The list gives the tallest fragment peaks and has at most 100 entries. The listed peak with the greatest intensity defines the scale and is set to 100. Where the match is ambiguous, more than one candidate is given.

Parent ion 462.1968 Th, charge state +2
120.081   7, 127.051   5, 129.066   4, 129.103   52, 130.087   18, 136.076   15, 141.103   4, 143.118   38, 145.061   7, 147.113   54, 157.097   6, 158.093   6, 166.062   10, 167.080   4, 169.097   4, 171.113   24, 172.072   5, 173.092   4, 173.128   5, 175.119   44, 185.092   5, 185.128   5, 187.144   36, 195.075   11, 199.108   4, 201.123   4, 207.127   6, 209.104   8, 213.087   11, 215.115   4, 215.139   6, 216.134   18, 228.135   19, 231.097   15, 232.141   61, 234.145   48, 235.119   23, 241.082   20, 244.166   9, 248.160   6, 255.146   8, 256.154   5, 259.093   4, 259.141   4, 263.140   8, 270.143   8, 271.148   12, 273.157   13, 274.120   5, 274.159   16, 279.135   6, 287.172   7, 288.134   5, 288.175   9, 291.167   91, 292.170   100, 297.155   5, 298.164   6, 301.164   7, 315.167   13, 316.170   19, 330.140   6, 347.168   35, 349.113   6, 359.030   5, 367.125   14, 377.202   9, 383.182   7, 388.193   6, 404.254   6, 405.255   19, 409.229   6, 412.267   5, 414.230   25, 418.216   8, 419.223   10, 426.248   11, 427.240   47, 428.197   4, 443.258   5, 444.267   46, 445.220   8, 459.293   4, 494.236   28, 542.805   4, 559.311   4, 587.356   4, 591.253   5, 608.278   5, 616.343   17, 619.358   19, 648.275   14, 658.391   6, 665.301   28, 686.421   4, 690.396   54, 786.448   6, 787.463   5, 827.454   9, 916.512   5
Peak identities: 120.08: imm(F), 158.09: y1-NH3, 175.12: y1, 215.12: y2-NH3, 231.10: a2, 232.14: y2, 241.08: b2-H2O, 259.09: b2, 330.14: y3-NH3, 347.17: y3, 494.24: y4, 591.25: y5-NH3, 608.28: y5, 648.28: y6-NH3, 665.30: y6
Match: EEGNFN[Deamidated]GR
Conf.: 99%
Modifications: deamidation on N6; Molecular formula: C37H54N12O16; Neutral mass: 922.379 Da; Order taken from the database: none

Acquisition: The sample was taken from Moorella thermoacetica ATCC 39073. Conditions of this sample: strain: ATCC 39073. The protein sample was treated with trypsin for digestion. For these measurements the instrument was Orbitrap Fusion Lumos and fragmentation was done by HCD.